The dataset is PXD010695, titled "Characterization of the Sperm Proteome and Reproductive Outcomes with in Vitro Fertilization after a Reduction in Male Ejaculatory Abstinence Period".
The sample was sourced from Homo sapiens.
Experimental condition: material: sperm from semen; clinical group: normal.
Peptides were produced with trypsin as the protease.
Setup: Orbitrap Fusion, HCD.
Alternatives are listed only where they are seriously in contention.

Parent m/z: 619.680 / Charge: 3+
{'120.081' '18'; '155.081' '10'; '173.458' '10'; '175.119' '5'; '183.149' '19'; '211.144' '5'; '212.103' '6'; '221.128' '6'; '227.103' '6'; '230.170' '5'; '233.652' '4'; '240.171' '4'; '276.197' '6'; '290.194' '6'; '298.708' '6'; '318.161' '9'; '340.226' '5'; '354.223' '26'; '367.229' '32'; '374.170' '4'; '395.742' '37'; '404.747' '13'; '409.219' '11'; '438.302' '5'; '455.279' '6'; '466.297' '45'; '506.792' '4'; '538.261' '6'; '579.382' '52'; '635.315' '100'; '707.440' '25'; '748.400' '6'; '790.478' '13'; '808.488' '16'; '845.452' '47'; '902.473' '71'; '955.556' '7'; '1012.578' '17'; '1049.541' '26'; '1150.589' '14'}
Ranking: {"[TMT6plex]-HVLQTFGPIPEFSR": "99%"}
PTMs: a TMT 6/10/11-plex tag on the N-terminus
Calculated mass: 1856.0148 Da
Matched intensity: 93%
Bonds covered: 12 of 13
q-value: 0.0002
From protein: Lambda-crystallin homolog (CRYL1, Q9Y2S2)
Residues: 261-274
Protein's organism: Homo sapiens
Neutral mass: 1856.018 Da
Peak identities:
{'120.081' '18' imm F; '155.081' '10' GP internal; '173.458' '10' none; '175.119' '5' y1; '183.149' '19' PI-CO internal; '211.144' '5' PI internal; '212.103' '6' none; '221.128' '6' none; '227.103' '6' PE internal; '230.170' '5' intact tag; '233.652' '4' b2 2+; '240.171' '4' none; '276.197' '6' none; '290.194' '6' b3 2+; '298.708' '6' none; '318.161' '9' y5 2+; '340.226' '5' none; '354.223' '26' b4 2+; '367.229' '32' b1; '374.170' '4' PEF internal; '395.742' '37' b5-H2O 2+; '404.747' '13' b5 2+; '409.219' '11' y3; '438.302' '5' a2; '455.279' '6' none; '466.297' '45' b2; '506.792' '4' b7 2+; '538.261' '6' y4; '579.382' '52' b3; '635.315' '100' y5; '707.440' '25' b4; '748.400' '6' y6; '790.478' '13' b5-H2O; '808.488' '16' b5; '845.452' '47' y7; '902.473' '71' y8; '955.556' '7' b6; '1012.578' '17' b7; '1049.541' '26' y9; '1150.589' '14' y10}